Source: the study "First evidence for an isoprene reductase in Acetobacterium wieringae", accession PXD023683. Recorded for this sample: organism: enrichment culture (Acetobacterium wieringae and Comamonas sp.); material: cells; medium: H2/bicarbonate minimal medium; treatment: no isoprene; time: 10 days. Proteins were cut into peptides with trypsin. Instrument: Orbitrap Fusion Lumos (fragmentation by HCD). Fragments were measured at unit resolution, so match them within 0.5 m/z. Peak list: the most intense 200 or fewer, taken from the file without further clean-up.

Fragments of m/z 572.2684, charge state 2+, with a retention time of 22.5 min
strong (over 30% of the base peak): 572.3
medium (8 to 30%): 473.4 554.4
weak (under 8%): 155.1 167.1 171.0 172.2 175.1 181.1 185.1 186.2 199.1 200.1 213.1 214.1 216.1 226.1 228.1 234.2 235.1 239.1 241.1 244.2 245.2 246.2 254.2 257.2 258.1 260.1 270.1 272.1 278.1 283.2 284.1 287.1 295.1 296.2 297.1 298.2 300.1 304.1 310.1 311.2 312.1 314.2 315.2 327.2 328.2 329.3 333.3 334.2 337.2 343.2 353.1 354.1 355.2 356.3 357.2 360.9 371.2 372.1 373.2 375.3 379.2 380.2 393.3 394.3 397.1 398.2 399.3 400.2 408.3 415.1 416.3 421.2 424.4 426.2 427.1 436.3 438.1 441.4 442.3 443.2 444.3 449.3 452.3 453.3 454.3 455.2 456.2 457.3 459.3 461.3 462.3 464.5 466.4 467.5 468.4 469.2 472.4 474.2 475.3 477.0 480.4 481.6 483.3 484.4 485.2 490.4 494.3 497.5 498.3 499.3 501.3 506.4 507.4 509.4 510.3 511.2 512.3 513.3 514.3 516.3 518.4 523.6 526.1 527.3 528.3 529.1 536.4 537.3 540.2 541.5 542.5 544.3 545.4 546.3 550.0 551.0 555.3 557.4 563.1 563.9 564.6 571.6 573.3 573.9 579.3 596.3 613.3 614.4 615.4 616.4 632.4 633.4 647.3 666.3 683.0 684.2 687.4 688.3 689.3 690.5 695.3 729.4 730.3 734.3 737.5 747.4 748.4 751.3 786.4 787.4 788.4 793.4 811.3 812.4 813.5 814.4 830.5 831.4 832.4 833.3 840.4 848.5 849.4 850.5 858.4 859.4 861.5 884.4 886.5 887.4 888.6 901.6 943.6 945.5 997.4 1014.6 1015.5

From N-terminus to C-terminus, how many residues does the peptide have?
11 amino acid residues.

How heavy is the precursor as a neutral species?
Take the m/z, subtract 1.00728, multiply what remains by 2, and you get 1142.522 Da.

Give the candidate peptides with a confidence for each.
[Gln->pyro-Glu]-QSPTDGNQVSK (99%)

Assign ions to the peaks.
234.2 -> y2, 333.3 -> y3, 461.3 -> y4, 632.4 -> y6, 747.4 -> y7, 848.5 -> y8, 945.5 -> y9, 473.4 -> y9++, 199.1 -> b2, 296.2 -> b3, 397.1 -> b4, 512.3 -> b5, 811.3 -> b8, 997.4 -> b10, 216.1 -> y2-H2O, 315.2 -> y3-H2O, 444.3 -> y4-NH3, 557.4 -> y5-H2O, 615.4 -> y6-NH3, 729.4 -> y7-H2O, 831.4 -> y8-NH3, 1014.6 -> y10-H2O, 181.1 -> b2-H2O, 379.2 -> b4-H2O, 171.0 -> a2, 616.4 -> y6-NH3 iso1, 633.4 -> y6 iso1, 748.4 -> y7 iso1, 832.4 -> y8-NH3 iso1, 849.4 -> y8 iso1, 1015.5 -> y10-H2O iso1

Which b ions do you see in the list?
b2, b3, b4, b5, b8 and b10.

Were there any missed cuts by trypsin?
The peptide contains none.

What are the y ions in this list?
y2, y3, y4, y6, y7, y8 and y9.